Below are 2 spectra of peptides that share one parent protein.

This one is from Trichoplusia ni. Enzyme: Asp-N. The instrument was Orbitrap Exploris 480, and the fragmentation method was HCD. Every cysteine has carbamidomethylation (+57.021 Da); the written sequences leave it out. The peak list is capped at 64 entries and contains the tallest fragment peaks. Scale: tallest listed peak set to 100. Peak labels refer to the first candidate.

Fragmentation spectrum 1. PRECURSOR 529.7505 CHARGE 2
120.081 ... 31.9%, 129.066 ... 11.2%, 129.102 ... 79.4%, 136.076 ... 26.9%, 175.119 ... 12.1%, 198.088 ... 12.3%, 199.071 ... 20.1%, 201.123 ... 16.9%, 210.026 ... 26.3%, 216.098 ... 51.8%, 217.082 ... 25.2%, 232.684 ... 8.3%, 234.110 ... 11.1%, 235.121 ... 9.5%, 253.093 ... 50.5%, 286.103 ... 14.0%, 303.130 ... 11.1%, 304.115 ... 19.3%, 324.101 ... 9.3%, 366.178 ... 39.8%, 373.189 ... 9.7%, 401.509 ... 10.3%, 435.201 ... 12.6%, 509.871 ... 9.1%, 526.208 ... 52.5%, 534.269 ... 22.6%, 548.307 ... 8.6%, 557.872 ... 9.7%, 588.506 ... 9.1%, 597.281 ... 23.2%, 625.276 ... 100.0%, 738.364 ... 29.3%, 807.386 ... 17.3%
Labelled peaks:
mz,ion
234.110,y2
253.093,b2
366.178,b3
526.208,b4
625.276,b5
738.364,b6
216.098,y2-H2O
217.082,y2-NH3
303.130,y3-H2O
304.115,y3-NH3
807.386,b7-H2O
597.281,a5
201.123,int(LS)
373.189,int(ICV)
Peptide candidates:
- DHICVLSQS, high, 99%

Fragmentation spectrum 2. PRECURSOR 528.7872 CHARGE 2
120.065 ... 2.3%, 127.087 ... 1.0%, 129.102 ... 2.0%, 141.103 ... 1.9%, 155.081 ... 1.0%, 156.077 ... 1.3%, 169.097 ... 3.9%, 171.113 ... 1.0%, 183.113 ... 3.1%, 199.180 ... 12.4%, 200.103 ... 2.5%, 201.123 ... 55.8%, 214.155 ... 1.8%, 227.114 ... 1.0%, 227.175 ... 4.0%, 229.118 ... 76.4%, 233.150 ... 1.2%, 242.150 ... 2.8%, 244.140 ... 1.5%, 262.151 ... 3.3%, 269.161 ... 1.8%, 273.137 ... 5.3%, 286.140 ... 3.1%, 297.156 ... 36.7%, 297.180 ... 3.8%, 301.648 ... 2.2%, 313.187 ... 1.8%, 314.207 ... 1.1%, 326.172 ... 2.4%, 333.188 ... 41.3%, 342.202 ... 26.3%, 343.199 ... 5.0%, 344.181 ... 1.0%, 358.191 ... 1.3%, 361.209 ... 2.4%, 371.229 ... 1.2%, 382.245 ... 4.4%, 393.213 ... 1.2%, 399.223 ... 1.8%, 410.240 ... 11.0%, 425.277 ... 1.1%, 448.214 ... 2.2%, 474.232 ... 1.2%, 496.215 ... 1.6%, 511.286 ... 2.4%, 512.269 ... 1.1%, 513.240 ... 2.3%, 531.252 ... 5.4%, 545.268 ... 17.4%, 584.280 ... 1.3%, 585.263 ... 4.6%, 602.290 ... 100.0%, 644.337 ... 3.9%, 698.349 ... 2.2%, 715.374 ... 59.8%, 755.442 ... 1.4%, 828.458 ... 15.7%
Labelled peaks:
mz,ion
333.188,y3
448.214,y4
545.268,y5
273.137,y5++
602.290,y6
301.648,y6++
715.374,y7
358.191,y7++
828.458,y8
229.118,b2
342.202,b3
584.280,y6-H2O
585.263,y6-NH3
698.349,y7-NH3
201.123,a2
314.207,a3
127.087,int(GP-CO)
155.081,int(GP)
171.113,int(IG)
199.180,int(LL-CO)
227.175,int(LL)
244.140,int(SR)
Peptide candidates:
- DLLIGPDSRA, high, 99%

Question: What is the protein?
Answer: Rho GTPase-activating protein 190 isoform X1 (LOC113498072, A0A7E5VZJ4).